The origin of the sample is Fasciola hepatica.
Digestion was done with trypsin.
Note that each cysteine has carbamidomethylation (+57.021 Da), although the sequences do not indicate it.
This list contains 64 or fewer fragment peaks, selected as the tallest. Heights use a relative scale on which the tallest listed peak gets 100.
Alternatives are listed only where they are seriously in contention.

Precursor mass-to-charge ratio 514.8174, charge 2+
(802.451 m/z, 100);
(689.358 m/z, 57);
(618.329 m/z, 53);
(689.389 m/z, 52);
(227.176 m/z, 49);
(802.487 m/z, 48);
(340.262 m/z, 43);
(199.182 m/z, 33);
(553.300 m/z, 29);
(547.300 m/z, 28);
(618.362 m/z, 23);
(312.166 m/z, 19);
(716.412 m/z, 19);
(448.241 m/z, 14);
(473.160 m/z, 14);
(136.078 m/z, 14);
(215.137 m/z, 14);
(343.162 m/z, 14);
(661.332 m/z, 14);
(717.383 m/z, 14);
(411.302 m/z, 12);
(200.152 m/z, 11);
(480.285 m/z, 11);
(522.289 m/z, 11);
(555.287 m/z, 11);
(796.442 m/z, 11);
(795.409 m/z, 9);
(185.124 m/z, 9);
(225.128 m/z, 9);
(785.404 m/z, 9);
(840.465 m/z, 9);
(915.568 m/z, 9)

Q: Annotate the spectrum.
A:
y(3) +CLR: 448.241
y(4) +V: 547.300
y(5) +A: 618.329
y(6) +A: 689.389
y(7) +L: 802.451
b(2) +LI: 227.176
b(3) +L: 340.262
b(4) +A: 411.302
a(2): 199.182

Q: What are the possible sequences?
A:
1. LILAAVCLR: 99%

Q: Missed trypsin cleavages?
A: Zero.

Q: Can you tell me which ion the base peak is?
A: m/z: 802.451 | Ion: y(7) | Description: the last 7 residues (LAAVCLR), charge 1+

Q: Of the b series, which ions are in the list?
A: b2, b3 and b4.